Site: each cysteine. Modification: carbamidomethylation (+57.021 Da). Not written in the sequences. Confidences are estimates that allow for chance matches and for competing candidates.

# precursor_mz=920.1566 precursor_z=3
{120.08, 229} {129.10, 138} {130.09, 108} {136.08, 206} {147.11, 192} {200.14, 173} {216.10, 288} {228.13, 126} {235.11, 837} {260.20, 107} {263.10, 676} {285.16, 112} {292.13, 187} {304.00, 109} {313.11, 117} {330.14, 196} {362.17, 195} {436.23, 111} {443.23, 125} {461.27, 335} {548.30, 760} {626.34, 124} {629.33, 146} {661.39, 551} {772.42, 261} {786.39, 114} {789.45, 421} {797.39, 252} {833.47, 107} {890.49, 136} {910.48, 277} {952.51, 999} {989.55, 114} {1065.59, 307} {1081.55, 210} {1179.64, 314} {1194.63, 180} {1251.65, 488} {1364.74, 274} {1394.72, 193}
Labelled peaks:
y1+ +K 147.11
y2+ +I 260.20
y4+ +SN 461.27
y5+ +S 548.30
y6+ +I 661.39
y7+ +Q 789.45
y8+ +Y 952.51
y9+ +L 1065.59
y10+ +N 1179.64
y12+ +SQ 1394.72
b2+ +DF 263.10
b3+ +V 362.17
b7+ 797.39
b8+ +I 910.48
b10+ +GN 1081.55
b11+ +L 1194.63
b12+ +G 1251.65
b12++ 626.34
b13+ +I 1364.74
y1-H2O+ 129.10
y1-NH3+ 130.09
y7-NH3+ 772.42
a2+ 235.11
NL-CO internal 200.14
SQ internal 216.10
NL internal 228.13
VGQ internal 285.16
YQ internal 292.13
SQN internal 330.14
GQIH internal 436.23
ISQN internal 443.23
immonium F 120.08
immonium Y 136.08
ID: DFVGQIHIGNLGISQNLYQISSNIK - 0.99
Modifications: none
Elemental formula: C123H196N34O38
Calculated monoisotopic mass: 2757.4450 Da
Matched intensity: 92%
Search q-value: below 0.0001
From protein: ADP-dependent (S)-NAD(P)H-hydrate dehydratase (nnrD, A0AAI8MN23)
Location: 186-210
Observed mass: 2757.448 Da
Residues whose order the peaks leave open: D1-F2, G4-H7, G9-N10, S14-Q15, S22-N23

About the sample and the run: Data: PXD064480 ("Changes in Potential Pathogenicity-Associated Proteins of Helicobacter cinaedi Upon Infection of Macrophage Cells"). The material is from Helicobacter cinaedi CCUG 18818 = ATCC BAA-847. Sample details: strain: ATCC BAA-847. Digestion was done with trypsin. The measurements were made on Q Exactive HF.